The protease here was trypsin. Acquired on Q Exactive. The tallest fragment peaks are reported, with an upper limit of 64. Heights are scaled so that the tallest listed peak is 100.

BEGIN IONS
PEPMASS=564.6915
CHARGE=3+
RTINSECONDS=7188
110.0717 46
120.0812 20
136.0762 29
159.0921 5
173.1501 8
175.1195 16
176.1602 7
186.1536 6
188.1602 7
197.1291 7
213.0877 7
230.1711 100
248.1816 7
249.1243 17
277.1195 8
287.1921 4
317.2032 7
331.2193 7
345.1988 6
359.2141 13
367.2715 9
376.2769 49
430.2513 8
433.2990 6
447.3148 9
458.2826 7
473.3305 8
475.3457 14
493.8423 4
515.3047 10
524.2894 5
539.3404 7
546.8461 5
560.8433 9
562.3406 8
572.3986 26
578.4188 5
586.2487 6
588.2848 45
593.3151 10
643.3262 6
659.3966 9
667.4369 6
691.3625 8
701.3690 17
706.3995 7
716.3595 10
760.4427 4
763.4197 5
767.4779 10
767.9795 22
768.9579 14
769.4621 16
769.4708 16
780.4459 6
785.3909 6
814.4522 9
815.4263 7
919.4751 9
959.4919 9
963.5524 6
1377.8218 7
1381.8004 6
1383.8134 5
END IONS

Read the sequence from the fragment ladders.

The precursor sits at m/z 564.6915 with charge 3+, so the neutral mass is 1691.053 Da.

y series, reading in from the C-terminus, initial value water plus a proton (19.018):
y1 376.2769: +357.2591 = K(+229.16)
y2 475.3457: +99.0688 = V
y3 572.3986: +97.0529 = P
What remains between the final y ion and the whole peptide (MH+)? 1119.66 = a gap that this step does not resolve

The b ladder begins at 1.007 (a proton) and is read from the N-terminus:
b1 359.2141: +358.2068 = E with the terminal +229.16
b2 430.2513: +71.0372 = A
b3 593.3151: +163.0638 = Y
b4 706.3995: +113.0844 = L/I
b5 763.4197: +57.0202 = G

From b 763.4197, y 572.3986 and the neutral mass: 357.25 = K(+229.16)

Sequence matched: (+229.16)-EAYLGK(+229.16)PVK(+229.16) (theoretical mass 1691.059 Da). Caveat: nothing in these steps tells L from I.

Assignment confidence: 99%
Peak assignments: y1 at 376.2769; y2 at 475.3457; y3 at 572.3986; y5^2+ at 493.8423; y8^2+ at 667.4369; b1 at 359.2141; b2 at 430.2513; b3 at 593.3151; b4 at 706.3995; b5 at 763.4197; b6^2+ at 560.8433; a1 at 331.2193; immonium Y at 136.0762; cleaved tag at 230.1711